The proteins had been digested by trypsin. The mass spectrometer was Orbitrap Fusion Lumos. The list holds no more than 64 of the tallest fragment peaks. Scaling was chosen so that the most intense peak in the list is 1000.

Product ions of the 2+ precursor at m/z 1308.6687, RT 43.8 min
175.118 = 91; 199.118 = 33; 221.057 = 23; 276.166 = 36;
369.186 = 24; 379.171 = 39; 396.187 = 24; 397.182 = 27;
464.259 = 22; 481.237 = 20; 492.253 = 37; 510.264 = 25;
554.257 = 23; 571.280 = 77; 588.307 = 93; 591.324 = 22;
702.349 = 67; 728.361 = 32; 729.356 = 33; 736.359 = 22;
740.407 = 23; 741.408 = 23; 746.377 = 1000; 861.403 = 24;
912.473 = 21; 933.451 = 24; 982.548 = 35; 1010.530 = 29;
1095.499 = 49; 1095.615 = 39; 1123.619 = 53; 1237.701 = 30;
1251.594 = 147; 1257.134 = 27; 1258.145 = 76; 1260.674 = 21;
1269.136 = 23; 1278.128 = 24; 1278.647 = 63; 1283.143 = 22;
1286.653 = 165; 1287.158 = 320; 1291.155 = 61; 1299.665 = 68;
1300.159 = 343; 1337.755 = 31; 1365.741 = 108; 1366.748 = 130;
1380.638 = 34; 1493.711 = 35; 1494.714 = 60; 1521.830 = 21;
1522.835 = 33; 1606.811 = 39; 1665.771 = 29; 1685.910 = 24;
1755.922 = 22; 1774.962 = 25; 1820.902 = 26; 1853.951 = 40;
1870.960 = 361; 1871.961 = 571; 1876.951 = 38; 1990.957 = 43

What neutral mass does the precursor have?
The expression (m/z − 1.00728) × 2 evaluates to 2615.323 Da.

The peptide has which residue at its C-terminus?
Arginine, R.

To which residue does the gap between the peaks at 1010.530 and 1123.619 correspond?
Here the gap is 113.089, a match for leucine or isoleucine (L/I) with its residue mass of 113.084.

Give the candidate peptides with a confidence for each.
{"(+42.01)-RNTLVNGGGVILEGVYADGTPNTTR": "90%"}

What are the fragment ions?
ion	m/z
y1	175.118
b1	199.118
y2	276.166
b3-17	397.182
b4-17	510.264
y5-17	571.280
y5	588.307
y7-18	728.361
y7-17	729.356
b6	740.407
y7	746.377
y8	861.403
b10	1010.530
y10	1095.499
a11	1095.615
b11	1123.619
y12	1251.594
parent-18^2	1299.665
parent-17^2	1300.159
a13	1337.755
b13	1365.741
b13 13C	1366.748
y13	1380.638
y14	1493.711
y14 13C	1494.714
b15	1521.830
b15 13C	1522.835
y15	1606.811
b17	1755.922
b18-17	1853.951
b18	1870.960
b18 13C	1871.961
y19	1876.951
y20	1990.957

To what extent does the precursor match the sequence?
m/z calculated: 1308.6724. Resulting error: -2.9 ppm.

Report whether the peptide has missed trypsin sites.
1 altogether: after R1.

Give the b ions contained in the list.
b1, b6, b10, b11, b13, b15, b17 and b18.

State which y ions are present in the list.
y1, y2, y5, y7, y8, y10, y12, y13, y14, y15, y19 and y20.